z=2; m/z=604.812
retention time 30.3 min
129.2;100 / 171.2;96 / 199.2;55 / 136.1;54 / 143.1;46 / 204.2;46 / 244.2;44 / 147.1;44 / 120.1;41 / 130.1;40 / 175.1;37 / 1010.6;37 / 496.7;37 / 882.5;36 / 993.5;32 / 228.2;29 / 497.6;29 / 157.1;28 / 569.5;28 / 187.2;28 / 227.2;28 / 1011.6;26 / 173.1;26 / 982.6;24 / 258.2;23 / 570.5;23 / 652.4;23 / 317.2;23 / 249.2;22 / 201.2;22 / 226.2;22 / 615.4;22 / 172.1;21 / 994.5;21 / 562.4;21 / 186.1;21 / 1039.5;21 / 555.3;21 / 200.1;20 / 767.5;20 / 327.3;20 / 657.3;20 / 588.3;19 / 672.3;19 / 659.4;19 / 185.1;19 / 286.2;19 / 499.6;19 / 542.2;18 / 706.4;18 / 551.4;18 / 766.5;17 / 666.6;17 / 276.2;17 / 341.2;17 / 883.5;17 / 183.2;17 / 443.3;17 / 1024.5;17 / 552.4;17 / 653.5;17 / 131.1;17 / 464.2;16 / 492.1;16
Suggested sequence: VVQDDTSFIGK
Reliability: secure, 99%
Bonds covered: 10 of 10; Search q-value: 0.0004; Protein match: NADPH--cytochrome P450 reductase (A0A913Y6B4); Precursor neutral mass: 1207.609 Da; Order not fixed by the main ion series: none
Fragment annotation: 147.1 y1, 204.2 y2, 317.2 y3, 464.2 y4, 551.4 y5, 276.2 y5 2+, 652.4 y6, 767.5 y7, 882.5 y8, 1010.6 y9, 555.3 y10 2+, 199.2 b2, 327.3 b3, 129.2 y1-H2O, 186.1 y2-H2O, 171.2 a2, 120.1 Imm-F, 883.5 y8 isotope, 1011.6 y9 isotope

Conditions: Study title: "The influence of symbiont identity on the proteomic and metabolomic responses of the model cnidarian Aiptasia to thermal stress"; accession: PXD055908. The material is from Exaiptasia diaphana. Sample details: material: host tissue fraction (symbionts removed). Protein cleavage by trypsin. The fragmentation method was HCD, and the measurements were made on Orbitrap Fusion Lumos. MS2 resolution: low (0.5 m/z tolerance).